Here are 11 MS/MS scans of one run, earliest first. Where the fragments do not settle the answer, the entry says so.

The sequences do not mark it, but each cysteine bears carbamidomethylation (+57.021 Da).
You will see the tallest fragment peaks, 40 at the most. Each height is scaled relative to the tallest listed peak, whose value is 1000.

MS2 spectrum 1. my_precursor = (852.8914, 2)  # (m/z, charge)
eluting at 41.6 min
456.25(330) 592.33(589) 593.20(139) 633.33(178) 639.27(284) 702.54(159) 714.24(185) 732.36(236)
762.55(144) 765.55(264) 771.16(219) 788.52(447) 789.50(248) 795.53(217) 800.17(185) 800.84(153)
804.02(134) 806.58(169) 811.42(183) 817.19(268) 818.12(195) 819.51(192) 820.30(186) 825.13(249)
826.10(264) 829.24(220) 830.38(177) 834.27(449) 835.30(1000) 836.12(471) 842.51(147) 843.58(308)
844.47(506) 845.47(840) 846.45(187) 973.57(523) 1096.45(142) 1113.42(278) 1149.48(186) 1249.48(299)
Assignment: AGAGDCSLQGPVGCSIR
Est. probability: 90%
Bond coverage: 4 of 16
Precursor neutral mass: 1703.768 Da
Peak assignments: {"y5": 592.33, "y5 iso1": 593.20, "b8-H2O": 714.24, "b8": 732.36, "y7": 788.52, "y7 iso1": 789.50, "prec-H2O 2+": 843.58, "y8": 845.47, "y8 iso1": 846.45, "y9": 973.57, "b12-NH3": 1096.45, "b12": 1113.42}

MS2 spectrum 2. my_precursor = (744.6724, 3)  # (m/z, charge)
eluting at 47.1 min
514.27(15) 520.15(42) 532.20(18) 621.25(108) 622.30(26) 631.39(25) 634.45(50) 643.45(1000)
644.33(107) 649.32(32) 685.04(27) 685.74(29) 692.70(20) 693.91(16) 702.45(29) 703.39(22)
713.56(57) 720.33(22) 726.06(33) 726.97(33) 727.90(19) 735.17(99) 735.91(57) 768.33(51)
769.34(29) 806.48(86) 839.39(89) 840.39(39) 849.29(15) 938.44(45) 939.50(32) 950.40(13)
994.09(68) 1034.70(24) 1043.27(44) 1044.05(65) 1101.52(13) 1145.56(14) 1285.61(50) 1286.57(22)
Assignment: HAAQICVLAEDCDQPDYVK
Est. probability: 45%
Other contenders: HAAQLCVLAEDCDQPDYVK (45%)
Precursor neutral mass: 2230.995 Da
Peak assignments (best match): {"y5": 621.25, "y5 iso1": 622.30, "b12 2+": 685.04, "b14 2+": 806.48, "b17 2+": 994.09}

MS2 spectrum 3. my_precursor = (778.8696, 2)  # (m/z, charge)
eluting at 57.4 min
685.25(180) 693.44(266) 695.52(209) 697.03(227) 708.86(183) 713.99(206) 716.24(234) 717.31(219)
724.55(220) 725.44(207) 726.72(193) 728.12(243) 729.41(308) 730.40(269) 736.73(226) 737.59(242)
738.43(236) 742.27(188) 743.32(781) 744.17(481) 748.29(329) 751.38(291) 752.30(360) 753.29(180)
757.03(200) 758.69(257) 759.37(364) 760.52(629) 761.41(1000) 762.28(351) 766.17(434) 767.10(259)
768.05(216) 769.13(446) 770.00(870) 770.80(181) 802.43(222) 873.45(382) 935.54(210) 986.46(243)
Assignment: DEAYFSANAAALASR
Est. probability: 60%
Other contenders: another sequence or form (40%)
Precursor neutral mass: 1555.725 Da
Peak assignments: {"a6": 685.25, "prec-H2O 2+": 770.00}

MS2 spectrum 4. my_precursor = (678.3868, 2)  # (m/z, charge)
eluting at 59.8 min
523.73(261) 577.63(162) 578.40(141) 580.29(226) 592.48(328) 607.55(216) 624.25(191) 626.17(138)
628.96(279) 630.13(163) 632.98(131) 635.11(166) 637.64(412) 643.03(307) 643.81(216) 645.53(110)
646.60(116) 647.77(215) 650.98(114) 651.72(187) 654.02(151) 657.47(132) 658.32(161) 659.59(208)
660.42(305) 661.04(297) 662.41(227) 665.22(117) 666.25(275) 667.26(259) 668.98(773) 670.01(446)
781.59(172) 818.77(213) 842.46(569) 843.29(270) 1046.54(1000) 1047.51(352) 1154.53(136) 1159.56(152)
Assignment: VPIPSSLINPYR
Est. probability: 90%
Bond coverage: 4 of 11
Precursor neutral mass: 1354.759 Da
Peak assignments: {"y10 2+": 580.29, "y11 2+": 628.96, "y5": 662.41, "prec-H2O 2+": 668.98, "y9": 1046.54, "y9 iso1": 1047.51, "y10": 1159.56}

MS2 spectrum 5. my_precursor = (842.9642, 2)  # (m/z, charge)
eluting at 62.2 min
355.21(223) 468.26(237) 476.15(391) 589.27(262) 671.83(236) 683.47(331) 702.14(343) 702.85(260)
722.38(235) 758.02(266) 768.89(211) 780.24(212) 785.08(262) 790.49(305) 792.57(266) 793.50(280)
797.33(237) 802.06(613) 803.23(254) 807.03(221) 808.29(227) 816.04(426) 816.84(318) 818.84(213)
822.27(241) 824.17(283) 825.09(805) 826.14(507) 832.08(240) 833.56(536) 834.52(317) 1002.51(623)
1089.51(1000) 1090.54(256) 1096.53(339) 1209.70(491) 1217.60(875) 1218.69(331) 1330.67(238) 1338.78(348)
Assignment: AVALIQSGNEILETAR
Est. probability: 99%
Bond coverage: 9 of 15
Precursor neutral mass: 1683.914 Da
Peak assignments: {"b4": 355.21, "b5": 468.26, "y4": 476.15, "y5": 589.27, "b7": 683.47, "y6": 702.14, "b8-H2O or y13 2+": 722.38, "y14 2+": 758.02, "prec-H2O 2+": 833.56, "y9": 1002.51, "y10": 1089.51, "y10 iso1": 1090.54, "b11": 1096.53, "b12": 1209.70, "y11": 1217.60, "y11 iso1": 1218.69, "y12": 1330.67, "b13": 1338.78}

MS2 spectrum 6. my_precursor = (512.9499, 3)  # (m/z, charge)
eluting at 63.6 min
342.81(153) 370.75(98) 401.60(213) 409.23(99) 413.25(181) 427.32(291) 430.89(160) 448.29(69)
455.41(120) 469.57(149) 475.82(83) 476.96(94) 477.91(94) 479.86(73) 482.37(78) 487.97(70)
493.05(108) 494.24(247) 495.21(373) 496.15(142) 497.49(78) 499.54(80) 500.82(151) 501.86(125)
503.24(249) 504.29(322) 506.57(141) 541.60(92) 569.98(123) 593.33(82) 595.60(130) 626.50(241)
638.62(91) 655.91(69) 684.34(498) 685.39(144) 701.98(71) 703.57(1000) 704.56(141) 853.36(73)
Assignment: MPNLHFLPVNLGGK
Est. probability: 50%
Other contenders: MPNLHFIPVNLGGK (50%)
Precursor neutral mass: 1535.828 Da
Peak assignments (best match): {"y7 2+": 342.81, "b6 2+": 370.75, "b7 2+": 427.32, "y13 3+": 469.57, "b8 2+": 475.82, "y10 2+": 541.60, "b5": 593.33, "y7": 684.34, "y7 iso1": 685.39, "y13 2+": 703.57, "b7": 853.36}

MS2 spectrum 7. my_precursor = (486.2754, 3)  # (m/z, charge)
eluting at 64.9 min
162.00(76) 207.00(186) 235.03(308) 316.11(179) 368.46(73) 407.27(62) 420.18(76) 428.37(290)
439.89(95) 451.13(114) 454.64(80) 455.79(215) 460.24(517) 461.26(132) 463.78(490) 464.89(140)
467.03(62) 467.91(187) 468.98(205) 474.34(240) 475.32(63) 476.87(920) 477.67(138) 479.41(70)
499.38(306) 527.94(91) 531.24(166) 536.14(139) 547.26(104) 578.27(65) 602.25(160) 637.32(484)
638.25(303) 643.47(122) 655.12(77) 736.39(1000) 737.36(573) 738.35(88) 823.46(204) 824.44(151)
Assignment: ATAAATLALAAAGDLR
Est. probability: 90%
Bond coverage: 4 of 15
Precursor neutral mass: 1455.804 Da
Peak assignments: {"y9-H2O 2+": 420.18, "b10 2+": 428.37, "y4": 460.24, "y4 iso1": 461.26, "b11 2+": 463.78, "b12 2+": 499.38, "y5": 531.24, "y11 2+": 536.14, "y6": 602.25}

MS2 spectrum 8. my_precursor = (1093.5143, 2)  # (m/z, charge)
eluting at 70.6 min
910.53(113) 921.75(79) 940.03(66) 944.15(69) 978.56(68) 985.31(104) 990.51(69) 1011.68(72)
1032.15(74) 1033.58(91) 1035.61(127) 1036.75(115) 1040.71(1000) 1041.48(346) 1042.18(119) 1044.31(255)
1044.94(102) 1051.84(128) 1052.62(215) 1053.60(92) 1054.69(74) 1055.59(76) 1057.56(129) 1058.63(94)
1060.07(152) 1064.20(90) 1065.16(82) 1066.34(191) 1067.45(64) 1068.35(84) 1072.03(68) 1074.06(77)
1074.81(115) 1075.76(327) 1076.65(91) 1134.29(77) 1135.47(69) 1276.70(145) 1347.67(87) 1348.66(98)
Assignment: DDVATAEHAAATTEEEVASLR
Est. probability: 90%
Bond coverage: 5 of 20
Precursor neutral mass: 2185.014 Da
Peak assignments: {"b9": 910.53, "y19 2+": 978.56, "y9": 1033.58, "b11": 1052.62, "b11 iso1": 1053.60, "y12": 1276.70, "y13": 1347.67}

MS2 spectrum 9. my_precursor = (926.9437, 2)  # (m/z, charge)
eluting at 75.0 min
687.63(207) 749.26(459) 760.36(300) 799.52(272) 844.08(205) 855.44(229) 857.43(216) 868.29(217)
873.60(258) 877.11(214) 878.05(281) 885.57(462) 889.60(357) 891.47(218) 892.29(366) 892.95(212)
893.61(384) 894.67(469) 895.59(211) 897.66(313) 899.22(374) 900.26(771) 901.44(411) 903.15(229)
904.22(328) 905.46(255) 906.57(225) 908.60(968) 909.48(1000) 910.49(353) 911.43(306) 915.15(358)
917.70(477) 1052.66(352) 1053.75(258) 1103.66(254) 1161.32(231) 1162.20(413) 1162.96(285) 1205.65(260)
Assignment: ASLYDAANTWTEALNGR
Est. probability: 60%
Other contenders: another sequence or form (40%)
Precursor neutral mass: 1851.873 Da
Peak assignments: {"y7": 760.36, "y16 2+": 891.47, "prec-H2O 2+": 917.70, "y10": 1161.32}

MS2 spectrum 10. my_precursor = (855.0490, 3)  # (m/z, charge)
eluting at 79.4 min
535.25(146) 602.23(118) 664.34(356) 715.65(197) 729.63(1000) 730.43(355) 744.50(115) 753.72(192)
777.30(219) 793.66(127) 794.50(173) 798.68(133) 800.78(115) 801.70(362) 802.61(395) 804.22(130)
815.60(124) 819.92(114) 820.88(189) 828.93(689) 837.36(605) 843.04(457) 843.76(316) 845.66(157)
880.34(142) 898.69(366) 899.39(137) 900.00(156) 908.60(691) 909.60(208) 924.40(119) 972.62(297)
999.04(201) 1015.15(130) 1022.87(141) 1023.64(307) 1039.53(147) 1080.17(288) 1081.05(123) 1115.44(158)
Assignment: ESGMNTQGGDRPFFDFLESCLR
Est. probability: 99%
Bond coverage: 9 of 21
Precursor neutral mass: 2562.125 Da
Peak assignments: {"y4": 535.25, "b6-H2O": 602.23, "y5": 664.34, "y6 or a8": 777.30, "y14 2+": 880.34, "y15 2+": 908.60, "y7": 924.40, "y16 2+": 972.62, "b18 2+": 1015.15, "y17 2+": 1022.87, "y8": 1039.53, "y18 2+": 1080.17, "b11-H2O": 1115.44}

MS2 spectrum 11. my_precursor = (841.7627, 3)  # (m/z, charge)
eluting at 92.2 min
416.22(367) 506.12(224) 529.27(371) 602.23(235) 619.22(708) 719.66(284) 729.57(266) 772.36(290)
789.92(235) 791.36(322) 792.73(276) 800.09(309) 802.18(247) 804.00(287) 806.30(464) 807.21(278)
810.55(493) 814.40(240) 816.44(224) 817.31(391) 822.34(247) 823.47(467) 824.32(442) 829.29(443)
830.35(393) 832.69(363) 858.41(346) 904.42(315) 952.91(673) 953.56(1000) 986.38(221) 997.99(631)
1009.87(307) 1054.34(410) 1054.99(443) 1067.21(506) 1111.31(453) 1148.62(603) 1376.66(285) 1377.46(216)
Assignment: NLYDLPTSPEFLFQEEALLQR
Est. probability: 99%
Bond coverage: 12 of 20
Precursor neutral mass: 2522.266 Da
Peak assignments: {"y3": 416.22, "b4": 506.12, "y4": 529.27, "b5-NH3": 602.23, "b5": 619.22, "y6": 729.57, "y13 2+": 810.55, "b7": 817.31, "y7": 858.41, "b8 or y15 2+": 904.42, "y16 2+": 952.91, "y8": 986.38, "b17 2+": 997.99, "y17 2+": 1009.87, "b18 2+": 1054.99, "y18 2+": 1067.21, "b19 2+": 1111.31, "y19 2+": 1148.62, "y11-NH3": 1376.66, "y11-NH3 iso1": 1377.46}

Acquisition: Digestion protease: trypsin. Spectra were acquired by CID fragmentation. The fragment scans are low resolution (about ±0.5 m/z).